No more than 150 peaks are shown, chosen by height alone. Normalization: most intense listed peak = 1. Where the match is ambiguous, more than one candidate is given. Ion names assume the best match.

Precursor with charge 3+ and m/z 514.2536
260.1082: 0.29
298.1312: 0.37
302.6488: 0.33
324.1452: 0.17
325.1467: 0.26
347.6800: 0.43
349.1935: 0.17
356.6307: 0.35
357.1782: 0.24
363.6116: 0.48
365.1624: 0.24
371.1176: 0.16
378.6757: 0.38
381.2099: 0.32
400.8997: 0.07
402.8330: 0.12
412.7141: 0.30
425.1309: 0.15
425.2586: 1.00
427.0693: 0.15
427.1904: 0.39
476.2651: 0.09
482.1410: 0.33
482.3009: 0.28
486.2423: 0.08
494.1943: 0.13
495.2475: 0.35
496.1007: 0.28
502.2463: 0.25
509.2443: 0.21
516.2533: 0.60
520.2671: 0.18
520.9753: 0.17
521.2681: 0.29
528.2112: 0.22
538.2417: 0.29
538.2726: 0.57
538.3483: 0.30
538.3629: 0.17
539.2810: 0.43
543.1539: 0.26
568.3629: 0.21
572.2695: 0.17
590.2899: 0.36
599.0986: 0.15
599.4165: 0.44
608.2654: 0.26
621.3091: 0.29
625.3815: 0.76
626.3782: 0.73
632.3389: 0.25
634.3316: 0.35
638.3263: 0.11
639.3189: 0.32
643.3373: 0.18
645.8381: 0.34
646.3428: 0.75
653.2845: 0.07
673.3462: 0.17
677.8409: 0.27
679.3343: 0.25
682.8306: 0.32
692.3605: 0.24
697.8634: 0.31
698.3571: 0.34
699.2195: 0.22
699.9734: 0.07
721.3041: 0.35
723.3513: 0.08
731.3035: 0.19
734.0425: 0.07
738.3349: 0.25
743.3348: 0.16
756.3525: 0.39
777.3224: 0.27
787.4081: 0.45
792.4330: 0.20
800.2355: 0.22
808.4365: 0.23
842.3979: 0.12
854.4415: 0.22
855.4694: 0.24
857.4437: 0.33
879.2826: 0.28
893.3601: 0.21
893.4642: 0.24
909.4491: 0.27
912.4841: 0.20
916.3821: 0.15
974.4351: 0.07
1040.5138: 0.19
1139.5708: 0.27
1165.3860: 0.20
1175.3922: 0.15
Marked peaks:
| m/z | ion |
|---|---|
| 425.2586 | y(3) +LHR |
| 538.3483 | y(4) +I |
| 625.3815 | y(5) +S |
| 502.2463 | y(8)(2+) +M[Oxidation]AC[Carbamidomethyl] |
| 677.8409 | y(11)(2+) +HIT |
| 324.1452 | b(2) +WH |
| 538.2726 | b(4) +IT |
| 756.3525 | b(6) +M[Oxidation]A |
| 378.6757 | b(6)(2+) |
| 916.3821 | b(7) +C[Carbamidomethyl] |
| 645.8381 | y(11)-CH4SO(2+) |
| 520.2671 | b(4)-H2O |
| 738.3349 | b(6)-H2O |
Match: WHITM[Oxidation]AC[Carbamidomethyl]SILHR
Estimated confidence: 99%
Alternatives: none
Chemical formula: C67H105N21O17S2 | Theoretical neutral mass: 1539.7439 Da | Backbone bonds with an ion: 7 of 11 | Source protein: Succinate dehydrogenase cytochrome b556 subunit (sdhC, A0A0H3CDW7) | Organism: Caulobacter vibrioides | Order not fixed by the main ion series: I3-T4, M5-A6, L10-R12

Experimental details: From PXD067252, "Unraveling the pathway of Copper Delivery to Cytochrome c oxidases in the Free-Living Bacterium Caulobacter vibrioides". Sample origin: Caulobacter vibrioides NA1000. Sample conditions: strain: NA1000; material: whole cells. The digesting enzyme was trypsin. Instrument = timsTOF Pro.